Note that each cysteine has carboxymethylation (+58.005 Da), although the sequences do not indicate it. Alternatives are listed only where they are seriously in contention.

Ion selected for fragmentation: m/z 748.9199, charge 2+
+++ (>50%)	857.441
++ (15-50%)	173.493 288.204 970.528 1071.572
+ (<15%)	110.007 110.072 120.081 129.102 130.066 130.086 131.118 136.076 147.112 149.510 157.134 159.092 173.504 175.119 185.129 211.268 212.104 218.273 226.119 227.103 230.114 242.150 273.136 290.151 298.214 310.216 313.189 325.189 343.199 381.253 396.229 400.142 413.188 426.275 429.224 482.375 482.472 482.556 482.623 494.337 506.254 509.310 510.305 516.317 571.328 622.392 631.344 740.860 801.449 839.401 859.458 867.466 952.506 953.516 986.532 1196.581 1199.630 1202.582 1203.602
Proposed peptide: LALQTIPEDLDLR
Chance of being right: 0.99
Modifications: none | Formula: C66H113N17O22 | Error: +0.4 ppm | Backbone bonds with an ion: 9 of 12 | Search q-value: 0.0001 | Residues the ladder does not order: L1-A2, P7-E8, L10-D11
Fragment annotation:
857.44 → y7
1071.57 → y9
288.20 → y2
970.53 → y8
185.13 → b2
509.31 → b5-H2O
242.15 → internal LQ
325.19 → internal LQT-H2O
953.52 → y8-H2O 13C
516.32 → y4
952.51 → y8-H2O
631.34 → y5
175.12 → y1
429.22 → y7 2+
298.21 → b3
1199.63 → y10
343.20 → internal LQT
313.19 → internal ALQ
622.39 → b6-H2O
157.13 → a2
227.10 → internal PE
426.28 → b4
212.10 → internal QT-H2O
230.11 → internal QT

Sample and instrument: organism=Homo sapiens. BioID proximity labelling in immortalized human podocytes with BirA-tagged RhoA, Rac1 and Cdc42 baits. Baits cover wild-type, nucleotide-free and constitutively active forms to map interactors of each nucleotide state. Experimental condition: material: immortalized podocytes, streptavidin pulldown; treatment: BioID bait Rac1; genotype: wild type. Protein cleavage by trypsin. Acquired on Orbitrap Fusion.